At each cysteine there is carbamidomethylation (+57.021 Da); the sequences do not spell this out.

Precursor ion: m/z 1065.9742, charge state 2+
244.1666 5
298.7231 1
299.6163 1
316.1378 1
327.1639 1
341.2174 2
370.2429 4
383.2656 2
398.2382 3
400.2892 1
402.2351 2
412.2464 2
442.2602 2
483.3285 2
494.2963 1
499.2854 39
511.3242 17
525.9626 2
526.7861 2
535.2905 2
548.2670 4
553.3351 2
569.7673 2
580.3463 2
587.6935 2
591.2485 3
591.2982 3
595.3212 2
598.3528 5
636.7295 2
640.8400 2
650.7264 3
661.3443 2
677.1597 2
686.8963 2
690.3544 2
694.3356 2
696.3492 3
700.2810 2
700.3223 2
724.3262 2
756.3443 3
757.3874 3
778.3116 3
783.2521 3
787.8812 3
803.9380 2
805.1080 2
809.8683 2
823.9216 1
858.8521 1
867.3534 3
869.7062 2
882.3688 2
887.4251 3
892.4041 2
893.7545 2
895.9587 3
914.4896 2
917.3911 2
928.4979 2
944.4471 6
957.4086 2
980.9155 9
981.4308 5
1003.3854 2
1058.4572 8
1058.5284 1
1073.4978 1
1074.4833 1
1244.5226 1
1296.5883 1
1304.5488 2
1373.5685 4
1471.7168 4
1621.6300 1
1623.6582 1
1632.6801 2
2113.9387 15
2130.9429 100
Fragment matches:
244.1666: y2+
327.1639: APGT internal
341.2174: QVL internal
370.2429: a4+
398.2382: b4+
402.2351: y4+
483.3285: a5+
494.2963: b5-NH3+
499.2854: y5+
511.3242: b5+
580.3463: b6-H2O+
598.3528: b6+
858.8521: y16-NH3++
867.3534: y16++
887.4251: b8+
944.4471: b9+
980.9155: y18++
1058.4572: y10+
1073.4978: b10+
1244.5226: y12+
1373.5685: y13+
1632.6801: b15+
2130.9429: precursor+
Top candidate: VAQVLSCEGEDEDEAPGTPK
Confidence: 0.99
PTMs: only the fixed ones; Matched intensity: 63%; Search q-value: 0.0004; Protein's organism: Mus musculus; Measured neutral mass: 2129.934 Da

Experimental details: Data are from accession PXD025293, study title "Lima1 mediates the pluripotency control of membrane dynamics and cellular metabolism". Source organism: Mus musculus. Sample conditions: treatment: proximity-dependent biotinylation of Lima1 interactors; extract: anti-biotin antibody enrichment of biotinylated peptides. The digesting enzyme was trypsin. Source instrument: timsTOF Pro. Where isotope peaks gave a fragment's charge, it was converted to its singly charged m/z.